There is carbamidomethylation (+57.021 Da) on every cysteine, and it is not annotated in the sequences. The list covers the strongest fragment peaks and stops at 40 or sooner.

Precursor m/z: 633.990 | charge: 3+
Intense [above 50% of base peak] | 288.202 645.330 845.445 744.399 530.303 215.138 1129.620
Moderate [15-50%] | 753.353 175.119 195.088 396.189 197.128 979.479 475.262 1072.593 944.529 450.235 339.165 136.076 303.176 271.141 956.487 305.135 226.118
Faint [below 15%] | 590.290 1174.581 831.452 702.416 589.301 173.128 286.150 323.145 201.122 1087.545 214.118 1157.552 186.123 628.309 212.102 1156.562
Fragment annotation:
m/z 173.128: int. TV-CO
m/z 175.119: y1
m/z 186.123: int. VN-CO
m/z 201.122: int. TV
m/z 214.118: int. VN
m/z 215.138: a2
m/z 271.141: int. NGV
m/z 286.150: y2-NH3
m/z 303.176: y2
m/z 339.165: b3-H2O
m/z 396.189: b4-H2O
m/z 530.303: y4
m/z 628.309: prec-NH3+++
m/z 645.330: y5
m/z 744.399: y6
m/z 845.445: y7
m/z 956.487: y8-NH3
m/z 1087.545: y9
m/z 1156.562: b11
m/z 1157.552: y10-NH3
m/z 1174.581: y10
Top hit: EINGVNVSNQTVDNLQR, probability 0.99
Mods: none
Formula: C77H130N26O30
Intensity explained: 54%
Backbone bonds with an ion: 8 of 16
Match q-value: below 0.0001
Species: Mytilus edulis

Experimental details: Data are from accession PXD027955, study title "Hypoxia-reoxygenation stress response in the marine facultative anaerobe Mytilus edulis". Sample organism: Mytilus edulis. The sample: material: digestive gland mitochondria; extract: phosphoprotein enrichment; treatment: normoxic control. Proteins were cut into peptides with trypsin. Acquisition was done on Q Exactive.